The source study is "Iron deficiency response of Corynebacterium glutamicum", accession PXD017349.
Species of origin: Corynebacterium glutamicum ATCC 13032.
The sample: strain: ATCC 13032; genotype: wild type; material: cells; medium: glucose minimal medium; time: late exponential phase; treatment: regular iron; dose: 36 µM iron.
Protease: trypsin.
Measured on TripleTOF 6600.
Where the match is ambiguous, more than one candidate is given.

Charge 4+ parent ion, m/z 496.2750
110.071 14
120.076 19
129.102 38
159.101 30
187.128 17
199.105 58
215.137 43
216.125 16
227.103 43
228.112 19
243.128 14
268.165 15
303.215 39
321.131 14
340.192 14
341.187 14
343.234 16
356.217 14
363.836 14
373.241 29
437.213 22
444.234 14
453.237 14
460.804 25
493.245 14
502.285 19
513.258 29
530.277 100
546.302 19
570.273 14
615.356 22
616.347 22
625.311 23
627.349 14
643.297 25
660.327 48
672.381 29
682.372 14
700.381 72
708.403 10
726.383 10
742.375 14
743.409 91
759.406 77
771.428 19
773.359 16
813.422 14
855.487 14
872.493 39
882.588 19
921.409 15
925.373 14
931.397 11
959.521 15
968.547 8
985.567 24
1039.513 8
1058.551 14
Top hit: RMIELGAPEIIVNNEKR, 0.99
Modified residues: none
Formula: C85H148N26O26S
Calculated mass: 1981.0779 Da
Matched intensity: 35%
Bonds covered: 8 of 16
From protein: DNA-directed RNA polymerase subunit beta' (rpoC, Q8NT25)
Residues: 356-372
Organism: Corynebacterium glutamicum
Observed mass: 1981.071 Da
Residues the ladder does not order: R1-E4, L5-G6, P8-E9, V12-N13, N14-E15, K16-R17
Fragment assignments: 303.215 y(2)+ +KR | 546.302 y(4)+ +NE | 759.406 y(6)+ +VN | 872.493 y(7)+ +I | 985.567 y(8)+ +I | 530.277 b(4)+ | 700.381 b(6)+ +LG | 771.428 b(7)+ +A | 742.375 y(6)-NH3+ | 968.547 y(8)-NH3+ | 513.258 b(4)-NH3+ | 682.372 b(6)-H2O+ | 373.241 a(3)+ | 502.285 a(4)+ | 356.217 internal IEL